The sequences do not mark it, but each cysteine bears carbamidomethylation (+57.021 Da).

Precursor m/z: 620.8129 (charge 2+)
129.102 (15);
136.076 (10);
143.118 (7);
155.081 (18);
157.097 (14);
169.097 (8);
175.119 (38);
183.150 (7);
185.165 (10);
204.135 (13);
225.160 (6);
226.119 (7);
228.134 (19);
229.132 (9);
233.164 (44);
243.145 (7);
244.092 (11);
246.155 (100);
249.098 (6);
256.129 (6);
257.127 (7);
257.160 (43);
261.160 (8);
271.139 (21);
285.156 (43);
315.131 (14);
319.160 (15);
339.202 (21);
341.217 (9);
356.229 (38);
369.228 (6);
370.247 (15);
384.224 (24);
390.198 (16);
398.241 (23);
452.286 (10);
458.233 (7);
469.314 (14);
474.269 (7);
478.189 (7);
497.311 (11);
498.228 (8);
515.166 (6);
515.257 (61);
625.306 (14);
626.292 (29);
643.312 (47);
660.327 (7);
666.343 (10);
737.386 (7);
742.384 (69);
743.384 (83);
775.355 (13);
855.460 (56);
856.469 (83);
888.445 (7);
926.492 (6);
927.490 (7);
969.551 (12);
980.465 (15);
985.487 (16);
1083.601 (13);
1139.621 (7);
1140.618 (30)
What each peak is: 204.14 -> y2; 319.16 -> y3; 390.20 -> y4; 666.34 -> y6; 737.39 -> y7; 980.47 -> y9; 261.16 -> b2; 129.10 -> y1-H2O; 243.15 -> b2-H2O; 233.16 -> a2; 136.08 -> immonium Y
Putative peptide: FINEAYIAN(+0.98)GK 0.80; alternatively PGTPLDADALDR 0.05
Observed mass: 1239.611 Da

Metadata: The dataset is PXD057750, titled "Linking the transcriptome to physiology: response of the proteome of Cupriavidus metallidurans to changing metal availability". The analysed material came from Cupriavidus metallidurans CH34. Sample conditions: medium: Tris-buffered mineral salt medium with sodium gluconate. Digestion protease: trypsin. Mass spectrometer Orbitrap Exploris 480, fragmentation HCD.